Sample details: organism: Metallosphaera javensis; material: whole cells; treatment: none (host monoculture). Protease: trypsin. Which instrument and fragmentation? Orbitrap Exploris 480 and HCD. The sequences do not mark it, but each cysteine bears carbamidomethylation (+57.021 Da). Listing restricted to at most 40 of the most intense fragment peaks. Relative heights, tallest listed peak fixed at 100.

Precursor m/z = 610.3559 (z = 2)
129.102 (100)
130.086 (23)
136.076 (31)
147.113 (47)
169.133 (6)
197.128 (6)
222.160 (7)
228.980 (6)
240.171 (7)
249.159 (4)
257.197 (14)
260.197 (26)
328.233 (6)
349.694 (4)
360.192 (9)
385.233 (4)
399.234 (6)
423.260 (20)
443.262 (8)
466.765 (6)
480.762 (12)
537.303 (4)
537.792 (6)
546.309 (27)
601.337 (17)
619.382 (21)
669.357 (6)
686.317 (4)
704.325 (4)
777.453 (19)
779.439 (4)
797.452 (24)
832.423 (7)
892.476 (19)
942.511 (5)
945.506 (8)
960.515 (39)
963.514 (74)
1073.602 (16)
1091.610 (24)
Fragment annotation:
ion	m/z
y1 +K	147.113
y2 +I	260.197
y3 +Y	423.260
y5 +PV	619.382
y7 +GT	777.453
y8 +D	892.476
y9 +A	963.514
y10 +K	1091.610
y10 2+	546.309
b2 +KK	257.197
b3 +A	328.233
b4 +D	443.262
b6 +GT	601.337
b7 2+ +P	349.694
b8 +V	797.452
b8 2+	399.234
b9 +Y	960.515
b9 2+	480.762
b10 +I	1073.602
b10 2+	537.303
y1-H2O	129.102
y1-NH3	130.086
y9-H2O	945.506
y10-NH3 2+	537.792
b2-NH3	240.171
b8-H2O	779.439
b9-H2O	942.511
PV-CO internal	169.133
PV internal	197.128
PVY internal	360.192
imm(Y)	136.076
Putative peptide: KKADGTPVYIK (99%)
Mods: none; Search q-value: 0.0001; Observed mass: 1218.697 Da; Stretches of unproven order: G5-T6